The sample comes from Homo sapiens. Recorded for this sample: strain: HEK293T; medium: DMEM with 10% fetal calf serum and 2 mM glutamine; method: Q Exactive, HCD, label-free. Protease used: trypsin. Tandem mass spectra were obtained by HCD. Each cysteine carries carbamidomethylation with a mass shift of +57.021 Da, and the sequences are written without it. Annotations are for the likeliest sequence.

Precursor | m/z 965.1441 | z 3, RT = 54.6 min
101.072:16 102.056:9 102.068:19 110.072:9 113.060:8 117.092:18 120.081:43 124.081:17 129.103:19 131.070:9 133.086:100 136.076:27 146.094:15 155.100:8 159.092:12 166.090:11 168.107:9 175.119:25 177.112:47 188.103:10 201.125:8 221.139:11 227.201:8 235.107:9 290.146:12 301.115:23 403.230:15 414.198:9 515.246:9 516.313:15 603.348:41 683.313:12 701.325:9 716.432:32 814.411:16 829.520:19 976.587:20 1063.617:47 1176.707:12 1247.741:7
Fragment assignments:
| m/z | ion |
|---|---|
| 175.119 | y1 +R |
| 290.146 | y2 +D |
| 403.230 | y3 +I |
| 516.313 | y4 +L |
| 603.348 | y5 +S |
| 716.432 | y6 +L |
| 829.520 | y7 +L |
| 976.587 | y8 +F |
| 1063.617 | y9 +S |
| 1176.707 | y10 +I |
| 1247.741 | y11 +A |
| 301.115 | b3 +GDQ |
| 414.198 | b4 +I |
| 515.246 | b5 +T |
| 701.325 | b6 +W |
| 814.411 | b7 +I |
| 683.313 | b6-H2O |
| 201.125 | int IS |
| 235.107 | int SF |
| 101.072 | immonium Q |
| 102.056 | immonium E |
| 120.081 | immonium F |
| 159.092 | immonium W |
Call: GDQITWIGGNEEGCEAISFLLSLIDR - 0.99
Elemental formula: C126H197N33O43S | Matched intensity: 55% | Protein: Prolyl hydroxylase EGLN3 (EGLN3, Q9H6Z9) | Location: 75-100 | Taxon: Homo sapiens | Order not shown by the fragments: G1-Q3, G8-E15